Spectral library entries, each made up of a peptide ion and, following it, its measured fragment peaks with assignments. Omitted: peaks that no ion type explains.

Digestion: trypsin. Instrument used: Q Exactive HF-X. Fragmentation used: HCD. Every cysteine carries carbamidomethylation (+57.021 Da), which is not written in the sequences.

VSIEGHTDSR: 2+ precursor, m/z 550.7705
84.045:6% immonium E-H2O
86.097:65% immonium L/I
102.055:8% immonium E
110.072:14% immonium H
159.113:18% a2+
173.129:23% internal SI-CO
175.119:16% y1+
187.108:29% b2+
201.123:12% internal SI
243.134:7% internal IE
262.151:100% y2+
282.182:24% b3-H2O+
308.145:10% y5++
330.167:6% internal SIE
336.657:14% y6++
377.179:6% y3+
392.172:12% y7-H2O++
401.179:22% y7++
457.720:28% y8++
478.227:16% y4+
492.232:10% y9-H2O++
501.236:50% y9++
541.763:11% precursor-H2O++
615.284:18% y5+
672.306:59% y6+
783.337:7% y7-H2O+
801.349:52% y7+
839.389:14% b8+
914.433:17% y8+
1001.461:12% y9+
Assignment confidence: almost certain